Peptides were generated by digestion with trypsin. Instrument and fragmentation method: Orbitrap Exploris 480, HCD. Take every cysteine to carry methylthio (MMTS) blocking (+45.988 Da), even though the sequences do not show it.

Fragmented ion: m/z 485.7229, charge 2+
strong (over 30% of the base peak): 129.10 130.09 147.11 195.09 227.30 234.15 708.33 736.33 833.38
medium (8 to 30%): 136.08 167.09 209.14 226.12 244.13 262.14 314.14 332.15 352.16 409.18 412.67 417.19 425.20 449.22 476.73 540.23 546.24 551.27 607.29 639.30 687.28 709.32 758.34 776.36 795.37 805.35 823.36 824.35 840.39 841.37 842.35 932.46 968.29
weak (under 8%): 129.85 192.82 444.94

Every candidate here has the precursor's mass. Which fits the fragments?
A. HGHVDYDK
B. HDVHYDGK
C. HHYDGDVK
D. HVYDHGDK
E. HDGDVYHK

Answer: A, HGHVDYDK. Matches (b and y ions) = 12 for A, 6 for B, 5 for C, 6 for D and 6 for E.

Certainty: 0.99
Assignments: 129.10 y1-H2O; 130.09 y1-NH3; 136.08 Y immonium; 147.11 y1; 167.09 a2; 195.09 b2; 244.13 y2-H2O; 262.14 y2; 314.14 b3-H2O; 332.15 b3; 352.16 int HVD; 409.18 int GHVD; 412.67 b7 2+; 417.19 y7 2+; 425.20 y3; 540.23 y4; 546.24 b5; 639.30 y5; 758.34 y6-H2O; 776.36 y6; 833.38 y7